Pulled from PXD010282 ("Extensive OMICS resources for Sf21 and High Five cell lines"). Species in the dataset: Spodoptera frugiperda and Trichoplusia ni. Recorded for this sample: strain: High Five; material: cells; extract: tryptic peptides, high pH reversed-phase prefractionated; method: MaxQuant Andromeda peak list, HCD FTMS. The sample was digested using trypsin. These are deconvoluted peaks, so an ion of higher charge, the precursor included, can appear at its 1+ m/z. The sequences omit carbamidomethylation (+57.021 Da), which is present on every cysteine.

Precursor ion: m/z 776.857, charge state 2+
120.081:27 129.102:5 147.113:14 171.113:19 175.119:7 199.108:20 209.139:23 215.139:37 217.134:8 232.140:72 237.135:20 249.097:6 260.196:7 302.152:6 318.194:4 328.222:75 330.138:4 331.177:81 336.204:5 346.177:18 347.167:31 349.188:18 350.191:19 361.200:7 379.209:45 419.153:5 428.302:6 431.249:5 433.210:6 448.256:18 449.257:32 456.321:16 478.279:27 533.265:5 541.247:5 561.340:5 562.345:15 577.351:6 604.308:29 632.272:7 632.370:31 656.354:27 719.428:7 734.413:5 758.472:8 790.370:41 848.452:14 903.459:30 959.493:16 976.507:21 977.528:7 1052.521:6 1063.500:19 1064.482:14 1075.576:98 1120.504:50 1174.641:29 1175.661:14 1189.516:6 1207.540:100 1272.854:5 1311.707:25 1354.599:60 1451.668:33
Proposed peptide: TPFSGCIADASVN[+0.9840]GR (prob. 0.99)
Modified residues: deamidation on N13
Elemental formula: C64H101N19O24S
Theoretical neutral mass: 1551.6988 Da
Share of listed intensity explained: 40%
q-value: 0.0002
Protein's organism: Trichoplusia ni
Fragment annotation:
- y1, 175.119
- y2, 232.140
- y3, 347.167
- y5, 533.265
- y6, 604.308
- y8, 790.370
- y9, 903.459
- y10, 1063.500
- y11, 1120.504
- y12, 1207.540
- y13, 1354.599
- y14, 1451.668
- b2, 199.108
- b3, 346.177
- b4, 433.210
- y3-NH3, 330.138
- y12-H2O, 1189.516
- a2, 171.113
- imm F, 120.081